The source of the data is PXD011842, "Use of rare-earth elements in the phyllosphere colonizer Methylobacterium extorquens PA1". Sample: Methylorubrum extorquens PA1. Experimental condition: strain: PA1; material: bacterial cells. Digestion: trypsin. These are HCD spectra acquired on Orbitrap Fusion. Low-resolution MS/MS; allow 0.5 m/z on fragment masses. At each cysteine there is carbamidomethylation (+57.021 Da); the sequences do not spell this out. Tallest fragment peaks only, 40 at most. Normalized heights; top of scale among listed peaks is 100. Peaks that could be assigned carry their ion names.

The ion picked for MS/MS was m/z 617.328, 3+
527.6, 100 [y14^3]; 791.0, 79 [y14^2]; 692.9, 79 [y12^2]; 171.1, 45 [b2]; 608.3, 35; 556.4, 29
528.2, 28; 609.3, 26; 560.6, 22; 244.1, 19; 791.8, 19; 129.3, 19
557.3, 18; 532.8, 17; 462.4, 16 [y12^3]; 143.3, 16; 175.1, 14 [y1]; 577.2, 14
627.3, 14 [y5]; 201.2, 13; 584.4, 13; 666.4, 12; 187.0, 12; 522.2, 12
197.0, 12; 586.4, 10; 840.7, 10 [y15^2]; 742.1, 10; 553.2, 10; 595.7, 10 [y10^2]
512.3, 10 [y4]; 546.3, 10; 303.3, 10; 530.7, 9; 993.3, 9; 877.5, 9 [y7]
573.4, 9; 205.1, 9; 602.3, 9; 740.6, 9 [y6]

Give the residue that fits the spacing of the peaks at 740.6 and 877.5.
Subtraction gives 136.9, which matches the residue mass of histidine (H) (137.1).

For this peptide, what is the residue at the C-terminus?
R, that is, arginine.

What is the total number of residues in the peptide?
It has 17 residues.

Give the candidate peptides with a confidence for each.
AVVPVHGEALHLDEHAR - very high